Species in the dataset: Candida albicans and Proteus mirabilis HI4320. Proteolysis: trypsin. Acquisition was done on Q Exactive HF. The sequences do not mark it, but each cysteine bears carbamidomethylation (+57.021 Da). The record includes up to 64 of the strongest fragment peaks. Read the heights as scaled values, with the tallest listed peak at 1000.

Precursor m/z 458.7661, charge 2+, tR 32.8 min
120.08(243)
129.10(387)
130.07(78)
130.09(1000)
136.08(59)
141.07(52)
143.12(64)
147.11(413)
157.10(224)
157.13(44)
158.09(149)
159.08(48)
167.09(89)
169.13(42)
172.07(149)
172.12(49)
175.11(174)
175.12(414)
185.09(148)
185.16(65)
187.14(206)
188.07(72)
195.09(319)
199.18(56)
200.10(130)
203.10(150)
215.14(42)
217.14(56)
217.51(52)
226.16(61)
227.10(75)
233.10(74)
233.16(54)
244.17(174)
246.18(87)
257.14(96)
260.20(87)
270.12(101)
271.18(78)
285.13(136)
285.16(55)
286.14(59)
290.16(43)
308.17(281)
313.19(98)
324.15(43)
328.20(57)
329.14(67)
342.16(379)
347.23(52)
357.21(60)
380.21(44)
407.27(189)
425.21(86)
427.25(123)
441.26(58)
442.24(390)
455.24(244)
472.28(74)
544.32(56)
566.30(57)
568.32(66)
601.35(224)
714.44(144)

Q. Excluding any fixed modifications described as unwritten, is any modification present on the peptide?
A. Negative.

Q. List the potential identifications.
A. TTIGHFLK
Certainty: 99%
Competing matches: none

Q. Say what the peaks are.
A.
| m/z | ion |
|---|---|
| 120.08 | imm(F) |
| 129.10 | y1-18 |
| 130.09 | y1-17 |
| 147.11 | y1 |
| 175.11 | a2 |
| 185.09 | b2-18 |
| 203.10 | b2 |
| 260.20 | y2 |
| 308.17 | internal-IGH |
| 342.16 | internal-GHF |
| 407.27 | y3 |
| 455.24 | internal-IGHF |
| 544.32 | y4 |
| 601.35 | y5 |

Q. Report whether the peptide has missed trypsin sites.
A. None were missed.